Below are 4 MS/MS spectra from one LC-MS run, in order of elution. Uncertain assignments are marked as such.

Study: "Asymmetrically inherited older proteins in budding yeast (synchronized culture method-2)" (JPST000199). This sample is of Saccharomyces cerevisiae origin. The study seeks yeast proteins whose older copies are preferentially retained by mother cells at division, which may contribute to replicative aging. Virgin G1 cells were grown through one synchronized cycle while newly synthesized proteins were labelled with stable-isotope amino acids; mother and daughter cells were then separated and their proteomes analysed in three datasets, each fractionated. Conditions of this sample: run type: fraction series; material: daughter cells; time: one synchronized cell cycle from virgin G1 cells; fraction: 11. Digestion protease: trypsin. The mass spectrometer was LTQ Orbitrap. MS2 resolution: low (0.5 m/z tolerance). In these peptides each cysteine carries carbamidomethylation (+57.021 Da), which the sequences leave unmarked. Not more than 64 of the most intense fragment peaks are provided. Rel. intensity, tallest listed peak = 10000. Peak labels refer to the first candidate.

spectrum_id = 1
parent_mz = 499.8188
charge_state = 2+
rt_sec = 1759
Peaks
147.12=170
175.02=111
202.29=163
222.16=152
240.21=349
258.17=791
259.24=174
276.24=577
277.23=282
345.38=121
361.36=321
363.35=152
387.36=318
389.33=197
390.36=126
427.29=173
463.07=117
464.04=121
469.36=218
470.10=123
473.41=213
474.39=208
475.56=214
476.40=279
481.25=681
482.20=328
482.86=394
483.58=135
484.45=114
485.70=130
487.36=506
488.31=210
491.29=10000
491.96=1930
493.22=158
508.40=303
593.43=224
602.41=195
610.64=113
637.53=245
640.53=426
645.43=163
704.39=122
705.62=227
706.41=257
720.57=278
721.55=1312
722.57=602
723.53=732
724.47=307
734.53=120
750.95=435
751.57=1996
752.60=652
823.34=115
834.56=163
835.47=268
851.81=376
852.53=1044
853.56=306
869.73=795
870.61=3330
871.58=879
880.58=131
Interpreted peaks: no assignments
First choice: unassigned

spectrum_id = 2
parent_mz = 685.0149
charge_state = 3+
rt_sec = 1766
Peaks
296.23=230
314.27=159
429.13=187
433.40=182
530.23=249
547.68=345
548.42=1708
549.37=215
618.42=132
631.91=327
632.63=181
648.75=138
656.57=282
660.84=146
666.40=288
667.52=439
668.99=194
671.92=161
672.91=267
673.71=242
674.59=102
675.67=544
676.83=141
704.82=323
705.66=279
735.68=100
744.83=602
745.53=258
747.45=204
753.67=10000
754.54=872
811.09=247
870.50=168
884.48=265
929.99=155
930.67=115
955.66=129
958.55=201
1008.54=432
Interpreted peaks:
666.40	b12++
530.23	a5+
747.45	y13++
First choice: MSIPETQKGVIFYESHGK picked at isotope +2
Est. probability: 55%
Lower-ranked matches: none close

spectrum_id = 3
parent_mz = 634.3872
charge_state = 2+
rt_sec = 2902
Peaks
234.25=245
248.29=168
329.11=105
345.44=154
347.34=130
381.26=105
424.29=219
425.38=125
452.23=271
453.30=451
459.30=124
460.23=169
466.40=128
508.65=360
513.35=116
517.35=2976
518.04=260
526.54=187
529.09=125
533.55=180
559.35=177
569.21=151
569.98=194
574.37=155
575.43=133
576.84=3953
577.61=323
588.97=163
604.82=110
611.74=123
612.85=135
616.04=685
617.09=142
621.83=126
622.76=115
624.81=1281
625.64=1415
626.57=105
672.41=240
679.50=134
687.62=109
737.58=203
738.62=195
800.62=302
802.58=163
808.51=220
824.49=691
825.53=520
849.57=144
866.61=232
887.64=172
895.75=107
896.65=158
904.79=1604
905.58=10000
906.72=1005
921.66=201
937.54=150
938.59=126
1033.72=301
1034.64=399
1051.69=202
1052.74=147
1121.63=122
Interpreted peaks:
905.58	y8+
576.84	y10++
625.64	precursor-H2O++
906.72	y8+ M+1
453.30	y8++
808.51	y7+
First choice: DLK[+6.0201]PENVLISK[+6.0201]
Est. probability: 95%
Lower-ranked matches: none close
Molecular formula: C44[13C]12H98N14O18; Bonds covered: 3 of 10; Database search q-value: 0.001

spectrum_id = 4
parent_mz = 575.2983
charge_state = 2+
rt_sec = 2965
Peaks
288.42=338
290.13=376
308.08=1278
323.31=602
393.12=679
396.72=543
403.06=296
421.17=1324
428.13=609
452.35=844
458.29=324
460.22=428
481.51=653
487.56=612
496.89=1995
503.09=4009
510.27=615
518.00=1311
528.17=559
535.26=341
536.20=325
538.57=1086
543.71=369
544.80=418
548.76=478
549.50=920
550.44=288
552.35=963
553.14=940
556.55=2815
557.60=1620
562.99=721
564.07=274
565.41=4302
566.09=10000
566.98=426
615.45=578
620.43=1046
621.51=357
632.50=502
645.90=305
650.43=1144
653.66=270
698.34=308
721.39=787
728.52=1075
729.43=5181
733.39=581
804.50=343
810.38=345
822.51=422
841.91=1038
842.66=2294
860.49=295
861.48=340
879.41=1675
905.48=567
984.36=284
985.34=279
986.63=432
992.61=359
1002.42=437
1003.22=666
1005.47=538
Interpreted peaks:
566.09	precursor-H2O++
729.43	y6+
503.09	y8++
842.66	y7+
421.17	b4+
308.08	b3+
452.35	y4+
323.31	y3+
615.45	y5+
1005.47	y8+
290.13	b3-H2O+
810.38	b7-NH3+
535.26	b5+
698.34	b6+
First choice: GSYINYEGLK[+6.0201]
Est. probability: 99%
Lower-ranked matches: none close
Molecular formula: C46[13C]6H78N12O17; Bonds covered: 6 of 9; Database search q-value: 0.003